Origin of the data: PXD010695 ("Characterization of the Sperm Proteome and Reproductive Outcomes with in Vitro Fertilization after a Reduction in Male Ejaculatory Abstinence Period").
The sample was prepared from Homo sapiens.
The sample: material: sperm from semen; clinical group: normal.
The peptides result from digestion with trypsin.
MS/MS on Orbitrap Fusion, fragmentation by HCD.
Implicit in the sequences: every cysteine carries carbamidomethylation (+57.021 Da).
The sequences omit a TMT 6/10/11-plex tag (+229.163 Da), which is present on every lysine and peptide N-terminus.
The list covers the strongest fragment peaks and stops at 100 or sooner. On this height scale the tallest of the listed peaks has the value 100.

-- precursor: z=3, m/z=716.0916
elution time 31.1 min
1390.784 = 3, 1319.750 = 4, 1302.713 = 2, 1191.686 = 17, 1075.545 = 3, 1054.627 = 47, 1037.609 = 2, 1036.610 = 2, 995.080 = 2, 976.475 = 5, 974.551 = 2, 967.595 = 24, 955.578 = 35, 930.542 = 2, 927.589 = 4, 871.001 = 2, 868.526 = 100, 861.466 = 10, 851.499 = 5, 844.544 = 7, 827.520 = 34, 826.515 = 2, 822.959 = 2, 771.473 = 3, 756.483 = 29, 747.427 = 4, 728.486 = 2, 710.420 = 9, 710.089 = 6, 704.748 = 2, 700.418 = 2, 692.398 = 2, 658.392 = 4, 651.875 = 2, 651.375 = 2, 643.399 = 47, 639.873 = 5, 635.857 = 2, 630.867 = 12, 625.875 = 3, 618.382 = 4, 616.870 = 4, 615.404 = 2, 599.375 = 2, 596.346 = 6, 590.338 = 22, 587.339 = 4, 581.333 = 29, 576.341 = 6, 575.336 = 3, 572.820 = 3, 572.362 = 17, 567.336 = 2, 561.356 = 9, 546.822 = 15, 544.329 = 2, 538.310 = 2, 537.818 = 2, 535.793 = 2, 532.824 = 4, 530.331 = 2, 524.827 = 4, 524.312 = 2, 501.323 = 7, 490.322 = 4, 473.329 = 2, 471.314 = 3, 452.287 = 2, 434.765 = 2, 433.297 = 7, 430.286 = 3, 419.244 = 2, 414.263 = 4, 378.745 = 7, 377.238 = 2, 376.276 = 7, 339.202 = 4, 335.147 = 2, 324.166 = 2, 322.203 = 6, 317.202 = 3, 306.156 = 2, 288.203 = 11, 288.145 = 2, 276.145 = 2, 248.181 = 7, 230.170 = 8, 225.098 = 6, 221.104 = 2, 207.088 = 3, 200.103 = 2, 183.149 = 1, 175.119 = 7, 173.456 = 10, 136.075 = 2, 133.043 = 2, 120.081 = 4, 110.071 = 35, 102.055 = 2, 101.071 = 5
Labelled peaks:
y1 175.119
y2 288.203
y4 530.331
y5 658.392
y6 771.473
y7 868.526
y7^2+ 434.765
y8 967.595
y9 1054.627
y10 1191.686
y10^2+ 596.346
y11 1319.750
y12 1390.784
b1 317.202
b2 430.286
b3 501.323
b4 572.362
b5 643.399
b6 756.483
b7 827.520
b8 955.578
b9^2+ 546.822
b10^2+ 590.338
b11^2+ 639.873
y6-18^2+ 377.238
y7-17 851.499
y9-18 1036.610
y9-17 1037.609
y10-18^2+ 587.339
y11-17 1302.713
y11-18^2+ 651.375
b9-18^2+ 537.818
b9-17^2+ 538.310
b10-18^2+ 581.333
b11-18^2+ 630.867
a3 473.329
a5 615.404
a6 728.486
a8 927.589
p-18^3+ 710.089
p-17^3+ 710.420
internal AQ 200.103
internal HS-18 207.088
internal HS 225.098
internal HSV-18 306.156
internal HSV 324.166
internal PLQ 339.202
internal PLQL 452.287
imm. Q 101.071
imm. E 102.055
imm. H 110.071
intact tag 230.170
y11-18^2+ iso1 651.875
Candidate sequences:
1) SLAAALAQHSVPLQLELR - firm
Bond coverage: 16 of 17
Precursor neutral mass: 2145.253 Da
Probably co-isolated: LQQTQNQVDEVVDIMR, 3+, precursor 715.71. Ions: y3 419.244, b2 471.314, b3 599.375, b4 700.418, y8 976.475, y9 1075.545